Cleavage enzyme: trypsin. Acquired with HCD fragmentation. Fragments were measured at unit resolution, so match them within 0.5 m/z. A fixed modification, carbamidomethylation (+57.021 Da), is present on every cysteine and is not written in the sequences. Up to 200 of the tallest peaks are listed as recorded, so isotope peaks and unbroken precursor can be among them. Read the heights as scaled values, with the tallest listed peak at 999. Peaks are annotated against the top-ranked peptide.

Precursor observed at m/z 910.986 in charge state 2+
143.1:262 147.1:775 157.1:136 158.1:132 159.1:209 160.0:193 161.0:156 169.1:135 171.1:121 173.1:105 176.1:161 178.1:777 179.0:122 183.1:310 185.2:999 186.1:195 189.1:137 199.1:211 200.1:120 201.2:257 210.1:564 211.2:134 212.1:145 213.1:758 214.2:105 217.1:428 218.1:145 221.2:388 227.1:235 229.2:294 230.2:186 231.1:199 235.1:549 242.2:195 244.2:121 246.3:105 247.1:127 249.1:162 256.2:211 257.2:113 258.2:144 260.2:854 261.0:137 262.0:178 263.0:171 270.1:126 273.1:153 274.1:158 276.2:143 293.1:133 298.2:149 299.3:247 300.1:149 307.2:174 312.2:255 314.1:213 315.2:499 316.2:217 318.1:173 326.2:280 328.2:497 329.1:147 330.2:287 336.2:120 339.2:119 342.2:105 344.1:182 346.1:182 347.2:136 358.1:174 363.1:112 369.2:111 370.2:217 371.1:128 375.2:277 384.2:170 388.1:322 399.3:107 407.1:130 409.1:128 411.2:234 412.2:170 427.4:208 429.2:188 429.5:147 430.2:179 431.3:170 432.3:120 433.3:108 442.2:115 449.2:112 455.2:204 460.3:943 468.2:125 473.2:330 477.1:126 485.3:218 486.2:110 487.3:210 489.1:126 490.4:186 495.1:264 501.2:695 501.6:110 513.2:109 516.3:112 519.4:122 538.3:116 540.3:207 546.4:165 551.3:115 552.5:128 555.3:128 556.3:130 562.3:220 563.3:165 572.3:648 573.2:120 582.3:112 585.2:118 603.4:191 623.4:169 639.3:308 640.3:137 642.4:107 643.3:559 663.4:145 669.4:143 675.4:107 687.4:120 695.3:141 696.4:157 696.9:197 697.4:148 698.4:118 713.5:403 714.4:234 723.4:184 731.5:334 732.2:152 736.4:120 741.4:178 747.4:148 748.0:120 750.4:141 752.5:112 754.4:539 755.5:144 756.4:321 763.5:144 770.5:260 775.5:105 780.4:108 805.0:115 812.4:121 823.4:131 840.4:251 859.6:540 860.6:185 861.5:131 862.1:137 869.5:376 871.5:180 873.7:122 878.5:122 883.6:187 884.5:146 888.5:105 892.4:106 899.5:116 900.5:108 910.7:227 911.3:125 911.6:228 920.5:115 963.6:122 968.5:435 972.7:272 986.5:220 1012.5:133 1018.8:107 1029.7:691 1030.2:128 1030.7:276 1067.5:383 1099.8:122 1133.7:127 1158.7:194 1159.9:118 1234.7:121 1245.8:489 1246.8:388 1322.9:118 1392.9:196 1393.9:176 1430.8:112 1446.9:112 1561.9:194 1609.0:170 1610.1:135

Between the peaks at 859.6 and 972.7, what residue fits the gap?
The gap is 113.1, which matches leucine or isoleucine (L/I), residue mass 113.1.

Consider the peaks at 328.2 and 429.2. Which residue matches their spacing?
Spacing 101.0 -> threonine (T), residue mass 101.0.

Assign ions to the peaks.
147.1 y1 +K, 260.2 y2 +L, 375.2 y3 +D, 490.4 y4 +D, 603.4 y5 +L, 731.5 y6 +Q, 859.6 y7 +K, 972.7 y8 +L, 1029.7 y9 +G, 1158.7 y10 +E, 1245.8 y11 +S, 213.1 b2 +VL, 328.2 b3 +D, 429.2 b4 +T, 663.4 b6 +FS, 1561.9 b14, 242.2 y2-H2O, 473.2 y4-NH3, 411.2 b4-H2O, 185.2 a2, 860.6 y7 M+1, 1159.9 y10 M+1, 1246.8 y11 M+1

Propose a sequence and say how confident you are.
VLDTFSEGLKQLDDLK
Conf.: 0.99